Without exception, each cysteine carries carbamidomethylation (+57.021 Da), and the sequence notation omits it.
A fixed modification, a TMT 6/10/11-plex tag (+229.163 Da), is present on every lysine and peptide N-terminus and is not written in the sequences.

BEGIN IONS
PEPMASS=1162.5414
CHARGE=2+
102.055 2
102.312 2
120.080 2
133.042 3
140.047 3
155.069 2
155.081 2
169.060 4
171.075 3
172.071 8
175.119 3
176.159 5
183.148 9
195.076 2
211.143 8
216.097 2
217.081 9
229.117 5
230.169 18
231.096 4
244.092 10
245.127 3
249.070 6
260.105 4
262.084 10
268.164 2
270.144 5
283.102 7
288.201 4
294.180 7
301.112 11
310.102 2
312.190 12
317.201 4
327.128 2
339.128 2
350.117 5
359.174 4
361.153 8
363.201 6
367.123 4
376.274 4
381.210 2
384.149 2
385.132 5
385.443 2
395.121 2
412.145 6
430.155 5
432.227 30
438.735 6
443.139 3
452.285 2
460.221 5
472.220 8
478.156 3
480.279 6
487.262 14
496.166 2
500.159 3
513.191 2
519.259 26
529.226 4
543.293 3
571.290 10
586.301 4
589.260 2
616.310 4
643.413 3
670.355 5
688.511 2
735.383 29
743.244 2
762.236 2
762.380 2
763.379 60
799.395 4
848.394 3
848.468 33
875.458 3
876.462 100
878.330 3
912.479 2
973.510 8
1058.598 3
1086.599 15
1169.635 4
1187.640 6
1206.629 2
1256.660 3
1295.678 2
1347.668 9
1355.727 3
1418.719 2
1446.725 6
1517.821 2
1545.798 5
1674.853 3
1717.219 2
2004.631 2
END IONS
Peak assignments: {"imm. E": 102.055, "imm. F": 120.080, "imm. C(cam)": 133.042, "internal-GN": 172.071, "internal-LP-28": 183.148, "internal-LP": 211.143, "internal-NE-28": 216.097, "internal-TD": 217.081, "internal-VE": 229.117, "intact tag": 230.169, "internal-ET": 231.096, "internal-NE": 244.092, "internal-PF": 245.127, "y2": 249.070, "internal-CV": 260.105, "internal-TC": 262.084, "internal-EGN-18": 283.102, "internal-PIT-18": 294.180, "internal-EGN": 301.112, "internal-PIT": 312.190, "b1": 317.201, "y3": 350.117, "internal-CVV": 359.174, "internal-TCV": 361.153, "internal-EGNE": 430.155, "b2": 432.227, "internal-TCVV": 460.221, "internal-PITC": 472.220, "b3": 519.259, "internal-PITCV": 571.290, "b4": 616.310, "internal-PITCVV": 670.355, "a5": 735.383, "y7-17": 762.236, "b5": 763.379, "a6": 848.468, "b6": 876.462, "y8": 878.330, "b7": 973.510, "a8": 1058.598, "b8": 1086.599, "b9-18": 1169.635, "b9": 1187.640, "b10": 1347.668, "a12": 1517.821, "b12": 1545.798, "b13": 1674.853}
ID: SDSPFLPITCVVEGNETDD (99%)
PTMs: only the fixed ones | Calculated mass: 2323.0729 Da | Mass error: -2.0 ppm | Bonds covered: 15 of 18 | Protein match: Gelsolin-like domain-containing protein (NEMVEDRAFT_v1g98719, A7RZ87) | Residues: 348-366 | Organism: Nematostella vectensis | Neutral mass: 2323.068 Da | Order taken from the database: G14-E16

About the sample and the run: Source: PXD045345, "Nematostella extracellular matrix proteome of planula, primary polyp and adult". Sampled organism(s): Nematostella vectensis. Sample details: material: decellularized mesoglea (extracellular matrix). Proteolysis: trypsin. Instrument: Q Exactive.